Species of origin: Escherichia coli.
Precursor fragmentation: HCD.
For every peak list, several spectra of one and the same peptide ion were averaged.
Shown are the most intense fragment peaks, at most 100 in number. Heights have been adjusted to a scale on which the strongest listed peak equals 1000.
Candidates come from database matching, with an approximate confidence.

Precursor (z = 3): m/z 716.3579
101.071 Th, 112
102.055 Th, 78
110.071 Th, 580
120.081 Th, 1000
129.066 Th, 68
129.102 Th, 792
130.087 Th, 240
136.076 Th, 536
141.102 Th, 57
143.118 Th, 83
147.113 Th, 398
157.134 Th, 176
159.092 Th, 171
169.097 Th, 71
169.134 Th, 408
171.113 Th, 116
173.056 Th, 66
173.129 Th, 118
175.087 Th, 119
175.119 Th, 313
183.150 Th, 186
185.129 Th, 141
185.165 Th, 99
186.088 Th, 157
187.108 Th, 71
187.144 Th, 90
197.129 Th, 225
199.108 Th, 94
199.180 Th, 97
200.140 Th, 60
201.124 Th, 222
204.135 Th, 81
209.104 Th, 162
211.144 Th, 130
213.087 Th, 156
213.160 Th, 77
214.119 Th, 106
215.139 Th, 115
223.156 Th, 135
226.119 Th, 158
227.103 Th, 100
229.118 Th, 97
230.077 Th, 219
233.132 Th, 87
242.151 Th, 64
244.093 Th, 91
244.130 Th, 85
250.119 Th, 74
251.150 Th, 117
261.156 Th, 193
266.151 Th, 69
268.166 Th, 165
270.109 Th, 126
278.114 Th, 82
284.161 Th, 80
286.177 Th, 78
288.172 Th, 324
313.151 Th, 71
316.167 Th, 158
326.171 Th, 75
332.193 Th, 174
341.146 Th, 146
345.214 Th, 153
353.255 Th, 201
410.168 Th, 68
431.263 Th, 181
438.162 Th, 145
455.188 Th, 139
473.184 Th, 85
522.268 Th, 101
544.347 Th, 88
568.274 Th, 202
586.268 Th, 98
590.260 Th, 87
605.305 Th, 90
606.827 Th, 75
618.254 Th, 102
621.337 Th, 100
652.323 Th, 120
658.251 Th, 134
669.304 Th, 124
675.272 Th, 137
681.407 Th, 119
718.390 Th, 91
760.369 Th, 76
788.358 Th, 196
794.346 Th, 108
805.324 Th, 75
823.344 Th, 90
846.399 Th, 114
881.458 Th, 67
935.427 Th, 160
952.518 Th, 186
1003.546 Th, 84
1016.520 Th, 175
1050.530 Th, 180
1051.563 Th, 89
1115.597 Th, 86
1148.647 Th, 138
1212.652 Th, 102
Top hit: LPN[+0.9840]GANYGFPVSTM[+15.9949]HIVANK - fairly confident, 90%; or LPNGAN[+0.9840]YGFPVSTM[+15.9949]HIVANK - doubtful, 10%
The site of the modification is ambiguous.
Modifications: deamidation on N3 and oxidation on M14; Molecular formula: C96H147N25O29S; Theoretical neutral mass: 2146.0517 Da; Matched intensity: 47%; From protein: Glycine betaine/proline betaine-binding periplasmic protein (proX, P0AFM2); Residues: 244-263; Organism: Escherichia coli; Order not shown by the fragments: L1-P2, G4-N6, Y7-G8, S12-M14
Peak annotations (top candidate): 110.071 [H immonium] | 120.081 [F immonium] | 129.102 [y1-18] | 130.087 [y1-17] | 136.076 [Y immonium] | 147.113 [y1] | 183.150 [a2] | 211.144 [b2] | 244.093 [internal N[+0.9840]GA] | 244.130 [y2-17] | 261.156 [y2] | 266.151 [internal PVS-18] | 270.109 [internal PN[+0.9840]G] | 284.161 [internal PVS] | 326.171 [b3] | 332.193 [y3] | 341.146 [internal PN[+0.9840]GA] | 431.263 [y4] | 455.188 [internal PN[+0.9840]GAN] | 473.184 [internal STM[+15.9949]H] | 544.347 [y5] | 568.274 [b6] | 606.827 [y11(2+)] | 618.254 [internal PN[+0.9840]GANY] | 669.304 [internal PVSTM[+15.9949]H] | 681.407 [y6] | 760.369 [a8] | 788.358 [b8] | 935.427 [b9] | 952.518 [y9-64] | 1016.520 [y9] | 1115.597 [y10] | 1148.647 [y11-64] | 1212.652 [y11]